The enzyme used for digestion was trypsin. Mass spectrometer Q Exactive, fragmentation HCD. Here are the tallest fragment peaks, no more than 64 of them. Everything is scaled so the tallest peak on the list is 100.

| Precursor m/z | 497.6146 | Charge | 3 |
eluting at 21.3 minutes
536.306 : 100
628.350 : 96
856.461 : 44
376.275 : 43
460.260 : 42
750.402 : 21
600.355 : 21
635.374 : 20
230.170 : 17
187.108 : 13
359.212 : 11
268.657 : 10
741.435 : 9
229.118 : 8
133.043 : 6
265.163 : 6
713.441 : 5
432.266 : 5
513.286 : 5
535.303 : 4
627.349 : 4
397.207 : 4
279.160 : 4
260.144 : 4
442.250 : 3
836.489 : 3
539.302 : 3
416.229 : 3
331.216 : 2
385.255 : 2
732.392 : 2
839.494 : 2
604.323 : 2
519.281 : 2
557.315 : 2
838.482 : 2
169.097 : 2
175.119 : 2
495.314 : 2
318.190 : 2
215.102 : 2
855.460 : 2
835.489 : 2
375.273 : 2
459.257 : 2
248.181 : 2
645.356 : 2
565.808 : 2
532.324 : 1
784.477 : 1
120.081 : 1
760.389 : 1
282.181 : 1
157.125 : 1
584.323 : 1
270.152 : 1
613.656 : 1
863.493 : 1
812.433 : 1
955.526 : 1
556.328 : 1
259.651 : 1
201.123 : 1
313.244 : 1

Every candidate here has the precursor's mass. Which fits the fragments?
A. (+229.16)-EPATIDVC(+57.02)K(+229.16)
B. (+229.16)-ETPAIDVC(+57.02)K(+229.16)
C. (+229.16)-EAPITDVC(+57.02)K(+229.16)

Chosen: B ((+229.16)-ETPAIDVC(+57.02)K(+229.16)). Matched ions (b and y): 12 for A, 14 for B and 10 for C.

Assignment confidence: near certain
Annotated peaks: 536.31 (y2) | 628.35 (b4) | 856.46 (b6) | 376.28 (y1) | 460.26 (b2) | 750.40 (y4) | 600.36 (a4) | 635.37 (y3) | 230.17 (cleaved tag) | 187.11 (internal DV-CO) | 359.21 (b1) | 268.66 (y2++) | 741.44 (b5) | 229.12 (internal ID) | 133.04 (imm(C(cam))) | 713.44 (a5) | 432.27 (a2) | 397.21 (internal PAID) | 260.14 (y2-NH3++) | 442.25 (b2-H2O) | 539.30 (b3-H2O) | 331.22 (a1) | 732.39 (y4-H2O) | 519.28 (y2-NH3) | 557.32 (b3) | 169.10 (internal PA) | 318.19 (y3++) | 215.10 (internal DV) | 282.18 (internal PAI) | 863.49 (y5) | 955.53 (b7) | 201.12 (internal ID-CO)